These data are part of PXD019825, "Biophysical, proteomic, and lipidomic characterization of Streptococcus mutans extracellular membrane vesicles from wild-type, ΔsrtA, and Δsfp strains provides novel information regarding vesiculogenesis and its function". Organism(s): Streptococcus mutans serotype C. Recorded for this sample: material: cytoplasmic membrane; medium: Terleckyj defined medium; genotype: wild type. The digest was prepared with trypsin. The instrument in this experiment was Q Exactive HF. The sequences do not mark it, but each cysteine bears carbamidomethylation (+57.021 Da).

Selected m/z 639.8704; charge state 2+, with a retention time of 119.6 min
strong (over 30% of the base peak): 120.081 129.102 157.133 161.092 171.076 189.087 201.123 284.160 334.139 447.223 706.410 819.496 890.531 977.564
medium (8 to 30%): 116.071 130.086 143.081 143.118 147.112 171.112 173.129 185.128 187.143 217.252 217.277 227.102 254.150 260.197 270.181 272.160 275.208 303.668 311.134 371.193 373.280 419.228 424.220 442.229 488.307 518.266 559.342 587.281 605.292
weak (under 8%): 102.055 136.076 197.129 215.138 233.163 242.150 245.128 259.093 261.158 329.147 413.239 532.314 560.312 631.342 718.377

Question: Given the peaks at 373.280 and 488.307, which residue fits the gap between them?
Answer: Observed difference: 115.027. Matching residue: aspartate (D). Residue mass: 115.027.

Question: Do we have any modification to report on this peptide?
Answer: No, there is none to report.

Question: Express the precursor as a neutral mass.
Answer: The m/z less the proton mass (1.00728), all multiplied by 2, is 1277.726 Da.

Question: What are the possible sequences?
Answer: STISAIFADILK
Confidence in the match: almost certain

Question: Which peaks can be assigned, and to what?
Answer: 977.564 is y9, 706.410 is y6, 819.496 is y7, 129.102 is y1-H2O, 189.087 is b2, 284.160 is b3-H2O, 157.133 is int. AI-CO, 161.092 is a2, 890.531 is y8, 334.139 is int. FAD, 120.081 is imm. F, 447.223 is int. IFAD, 171.076 is b2-H2O, 201.123 is int. IS, 260.197 is y2, 147.112 is y1, 419.228 is int. SAIF, 272.160 is int. ISA, 559.342 is y5, 488.307 is y4, 185.128 is int. AI, 187.143 is int. TI-CO, 254.150 is int. ISA-H2O, 373.280 is y3, 371.193 is b4-H2O, 442.229 is b5-H2O, 173.129 is int. IS-CO, 130.086 is y1-NH3, 197.129 is int. TI-H2O, 215.138 is int. TI, 413.239 is int. ADIL, 233.163 is int. IF-CO, 261.158 is int. IF